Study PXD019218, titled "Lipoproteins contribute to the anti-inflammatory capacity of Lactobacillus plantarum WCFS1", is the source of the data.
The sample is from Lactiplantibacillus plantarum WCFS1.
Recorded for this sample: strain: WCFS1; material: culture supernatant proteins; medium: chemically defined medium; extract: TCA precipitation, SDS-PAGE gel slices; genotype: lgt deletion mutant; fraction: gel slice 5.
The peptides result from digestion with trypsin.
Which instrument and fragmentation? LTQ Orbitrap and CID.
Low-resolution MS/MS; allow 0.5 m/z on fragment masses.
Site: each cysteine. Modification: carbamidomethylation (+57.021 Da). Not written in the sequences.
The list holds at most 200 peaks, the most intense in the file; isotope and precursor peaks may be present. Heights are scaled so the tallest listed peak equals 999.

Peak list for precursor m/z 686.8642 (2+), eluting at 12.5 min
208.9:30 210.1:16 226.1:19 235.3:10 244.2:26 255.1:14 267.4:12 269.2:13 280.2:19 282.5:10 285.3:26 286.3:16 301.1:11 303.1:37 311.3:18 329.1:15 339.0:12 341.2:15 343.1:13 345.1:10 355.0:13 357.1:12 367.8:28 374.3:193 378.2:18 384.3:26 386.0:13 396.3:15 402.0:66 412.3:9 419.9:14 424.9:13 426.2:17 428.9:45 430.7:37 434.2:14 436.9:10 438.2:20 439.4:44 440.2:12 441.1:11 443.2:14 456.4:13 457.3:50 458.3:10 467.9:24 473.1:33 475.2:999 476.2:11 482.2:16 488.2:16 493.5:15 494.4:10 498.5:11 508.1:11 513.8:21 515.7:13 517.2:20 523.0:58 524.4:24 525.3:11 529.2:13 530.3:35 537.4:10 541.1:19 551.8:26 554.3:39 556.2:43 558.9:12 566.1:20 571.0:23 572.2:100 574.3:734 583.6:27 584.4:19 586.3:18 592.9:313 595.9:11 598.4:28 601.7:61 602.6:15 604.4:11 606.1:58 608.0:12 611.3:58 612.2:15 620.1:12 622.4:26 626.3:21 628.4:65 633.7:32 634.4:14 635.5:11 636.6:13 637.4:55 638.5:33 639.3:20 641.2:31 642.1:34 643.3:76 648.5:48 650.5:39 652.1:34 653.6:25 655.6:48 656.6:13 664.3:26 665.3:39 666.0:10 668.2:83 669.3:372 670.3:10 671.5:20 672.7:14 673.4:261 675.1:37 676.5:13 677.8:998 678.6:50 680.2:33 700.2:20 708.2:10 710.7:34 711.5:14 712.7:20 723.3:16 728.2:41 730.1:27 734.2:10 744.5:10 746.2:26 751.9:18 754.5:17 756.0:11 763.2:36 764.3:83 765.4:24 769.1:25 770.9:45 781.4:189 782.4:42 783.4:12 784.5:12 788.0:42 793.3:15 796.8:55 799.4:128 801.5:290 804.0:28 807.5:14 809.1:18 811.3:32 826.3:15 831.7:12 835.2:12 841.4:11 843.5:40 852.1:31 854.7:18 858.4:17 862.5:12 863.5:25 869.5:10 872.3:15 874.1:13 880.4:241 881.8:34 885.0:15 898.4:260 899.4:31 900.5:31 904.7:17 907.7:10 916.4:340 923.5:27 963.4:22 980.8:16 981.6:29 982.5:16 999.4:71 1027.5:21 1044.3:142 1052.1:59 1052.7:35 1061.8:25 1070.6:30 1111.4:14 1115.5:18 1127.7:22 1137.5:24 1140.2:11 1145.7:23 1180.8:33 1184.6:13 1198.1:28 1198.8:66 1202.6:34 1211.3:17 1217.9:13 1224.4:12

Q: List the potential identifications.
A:
#1 VAGTQDQVVTAQR	very high, 99%

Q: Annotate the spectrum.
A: y2 303.1 | y3 374.3 | y4 475.2 | y4 13C 476.2 | b6-H2O 554.3 | b6 572.2 | y5 574.3 | y11-H2O²⁺ 592.9 | y6 673.4 | precursor-H2O²⁺ 677.8 | b8-H2O 781.4 | b8 799.4 | y7 801.5 | b9-H2O 880.4 | b9 898.4 | y8 916.4 | b10 999.4 | y9-NH3 1027.5 | b11 1070.6 | y11 1202.6

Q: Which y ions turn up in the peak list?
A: y2, y3, y4, y5, y6, y7, y8 and y11.

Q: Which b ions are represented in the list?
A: b6, b8, b9, b10 and b11.